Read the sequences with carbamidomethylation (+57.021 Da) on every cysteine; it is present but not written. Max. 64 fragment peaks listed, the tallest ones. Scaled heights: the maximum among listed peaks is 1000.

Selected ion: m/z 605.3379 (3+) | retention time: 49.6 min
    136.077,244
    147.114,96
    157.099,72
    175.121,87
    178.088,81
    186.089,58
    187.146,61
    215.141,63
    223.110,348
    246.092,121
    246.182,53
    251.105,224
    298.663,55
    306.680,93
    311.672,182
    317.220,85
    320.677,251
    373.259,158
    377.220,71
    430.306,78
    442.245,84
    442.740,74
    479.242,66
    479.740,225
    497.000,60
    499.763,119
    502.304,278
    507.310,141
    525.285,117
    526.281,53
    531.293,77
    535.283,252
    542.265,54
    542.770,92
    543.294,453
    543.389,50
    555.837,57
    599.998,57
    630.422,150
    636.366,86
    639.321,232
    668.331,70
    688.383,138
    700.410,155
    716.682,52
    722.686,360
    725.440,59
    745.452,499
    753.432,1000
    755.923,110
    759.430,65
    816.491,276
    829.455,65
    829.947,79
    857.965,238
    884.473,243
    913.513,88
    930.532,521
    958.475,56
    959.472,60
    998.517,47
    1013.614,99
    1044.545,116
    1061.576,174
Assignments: 147.114 is y_1 +K, 246.182 is y_2 +V, 317.220 is y_3 +A, 430.306 is y_4 +L, 543.389 is y_5 +I, 630.422 is y_6 +S, 745.452 is y_7 +D, 816.491 is y_8 +A, 930.532 is y_9 +N, 1061.576 is y_10 +M, 531.293 is y_10^2+, 636.366 is y_12^2+ +PL, 829.455 is y_16^2+, 442.245 is b_4, 543.294 is b_5 +T, 320.677 is b_6^2+ +P, 753.432 is b_7 +L, 377.220 is b_7^2+, 884.473 is b_8 +M, 442.740 is b_8^2+, 998.517 is b_9 +N, 499.763 is b_9^2+, 535.283 is b_10^2+ +A, 913.513 is y_9-NH3, 1044.545 is y_10-NH3, 525.285 is b_5-H2O, 311.672 is b_6-H2O^2+, 526.281 is b_10-H2O^2+, 725.440 is a_7, 157.099 is int. VG, 186.089 is int. NA, 246.092 is int. MN
Peptide matches:
* RVGETPLMNADSILAVK - 99%
Elemental formula: C78H136N22O25S | Error: +8.3 ppm | Bonds covered: 14 of 16 | Species: Homo sapiens | Order not fixed by the main ion series: V2-E4

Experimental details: The sample was prepared from Homo sapiens. Fragment ions were generated by HCD.